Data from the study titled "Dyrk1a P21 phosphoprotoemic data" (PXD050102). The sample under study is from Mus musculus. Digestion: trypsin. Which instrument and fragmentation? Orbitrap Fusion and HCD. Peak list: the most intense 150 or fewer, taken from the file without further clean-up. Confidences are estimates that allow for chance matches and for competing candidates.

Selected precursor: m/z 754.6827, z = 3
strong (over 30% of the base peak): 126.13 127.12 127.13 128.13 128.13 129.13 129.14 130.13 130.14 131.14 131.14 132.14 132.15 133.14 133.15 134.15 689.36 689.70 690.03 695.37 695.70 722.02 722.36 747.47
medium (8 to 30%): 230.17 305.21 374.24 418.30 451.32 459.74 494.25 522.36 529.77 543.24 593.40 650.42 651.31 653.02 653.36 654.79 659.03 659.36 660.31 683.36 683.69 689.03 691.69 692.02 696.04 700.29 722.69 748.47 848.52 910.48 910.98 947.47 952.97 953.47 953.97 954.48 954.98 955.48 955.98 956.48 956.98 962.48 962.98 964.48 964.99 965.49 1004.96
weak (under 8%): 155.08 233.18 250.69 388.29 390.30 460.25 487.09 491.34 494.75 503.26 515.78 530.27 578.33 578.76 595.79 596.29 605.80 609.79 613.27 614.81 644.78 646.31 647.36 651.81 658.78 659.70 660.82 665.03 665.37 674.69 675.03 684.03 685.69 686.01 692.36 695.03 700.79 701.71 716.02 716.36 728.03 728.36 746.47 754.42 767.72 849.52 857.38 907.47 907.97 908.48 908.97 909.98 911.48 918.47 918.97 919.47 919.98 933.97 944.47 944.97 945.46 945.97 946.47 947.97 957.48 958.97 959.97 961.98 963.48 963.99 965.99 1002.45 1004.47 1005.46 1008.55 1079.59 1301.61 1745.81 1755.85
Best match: (+304.21)-LC(+57.02)S(+79.97)RDS(+79.97)AC(+57.02)TPGAAK(+304.21)
ID confidence: 0.99
Modifications: a TMTpro tag on the N-terminus, carbamidomethylation on C2, phosphorylation on S3, phosphorylation on S6, carbamidomethylation on C8 and a TMTpro tag on K14; Chemical formula: C74[13C]14H152N22[15N]4O34P2S2; Theoretical neutral mass: 2261.0232 Da; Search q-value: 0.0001; Species: Mus musculus; Precursor neutral mass: 2261.026 Da; Residues whose order the peaks leave open: S3-S6
Fragment ions: 126.13 (reporter), 127.12 (reporter), 127.13 (reporter), 128.13 (reporter), 128.13 (reporter), 129.13 (reporter), 129.14 (reporter), 130.13 (reporter), 130.14 (reporter), 131.14 (reporter), 131.14 (reporter), 132.14 (reporter), 132.15 (reporter), 133.14 (reporter), 133.15 (reporter), 134.15 (reporter), 305.21 (intact tag), 374.24 (y5^2+), 390.30 (a1), 418.30 (b1), 451.32 (y1), 459.74 (b5-H3PO4^2+), 460.25 (b5-H3PO4^2+ iso1), 522.36 (y2), 543.24 (b6-H3PO4^2+), 578.33 (b2), 578.76 (b7-H3PO4^2+), 593.40 (y3), 647.36 (b3-H3PO4), 650.42 (y4), 658.78 (b8-H3PO4^2+), 722.02 (prec-H3PO4^3+), 722.36 (prec-H3PO4^3+ iso1), 722.69 (prec-H3PO4^3+ iso2), 747.47 (y5), 748.47 (y5 iso1), 848.52 (y6), 849.52 (y6 iso1), 857.38 (b13-H3PO4^2+), 918.47 (b5-H3PO4), 919.47 (b5-H3PO4 iso1), 1008.55 (y7), 1079.59 (y8)